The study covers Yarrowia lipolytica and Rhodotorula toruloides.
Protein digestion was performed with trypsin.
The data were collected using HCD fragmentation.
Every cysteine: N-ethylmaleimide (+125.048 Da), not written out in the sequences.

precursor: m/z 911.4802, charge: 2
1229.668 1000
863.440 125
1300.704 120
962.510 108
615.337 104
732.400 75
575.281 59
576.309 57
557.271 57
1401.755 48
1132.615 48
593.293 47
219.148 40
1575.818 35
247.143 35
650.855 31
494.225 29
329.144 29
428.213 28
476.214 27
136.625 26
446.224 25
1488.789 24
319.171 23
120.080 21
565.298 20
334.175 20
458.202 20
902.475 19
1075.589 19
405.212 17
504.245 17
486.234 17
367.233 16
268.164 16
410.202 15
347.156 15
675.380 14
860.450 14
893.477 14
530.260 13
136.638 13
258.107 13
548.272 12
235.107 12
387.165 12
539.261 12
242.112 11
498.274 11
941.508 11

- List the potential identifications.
  VFSSTAPGLVMGVGSIGSR (confidence 99%)

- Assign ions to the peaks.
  {"319.171": "y3+", "576.309": "y6+", "675.380": "y7+", "732.400": "y8+", "863.440": "y9+", "962.510": "y10+", "1075.589": "y11+", "1132.615": "y12+", "1229.668": "y13+", "615.337": "y13++", "1300.704": "y14+", "650.855": "y14++", "1401.755": "y15+", "1488.789": "y16+", "1575.818": "y17+", "247.143": "b2+", "334.175": "b3+", "593.293": "b6+", "860.450": "b9+", "504.245": "b5-H2O+", "575.281": "b6-H2O+", "941.508": "b10-H2O+", "219.148": "a2+", "565.298": "a6+", "902.475": "precursor-H2O++", "235.107": "internal-FS", "268.164": "internal-PGL", "347.156": "internal-SSTA", "367.233": "internal-PGLV", "498.274": "internal-PGLVM", "120.080": "F immonium"}

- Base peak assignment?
  The signal at m/z 1229.668 is annotated y13+: the last 13 residues (PGLVMGVGSIGSR), charge 1+.

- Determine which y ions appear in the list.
  y3, y6, y7, y8, y9, y10, y11, y12, y13, y14, y15, y16 and y17.

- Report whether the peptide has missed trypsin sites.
  Zero.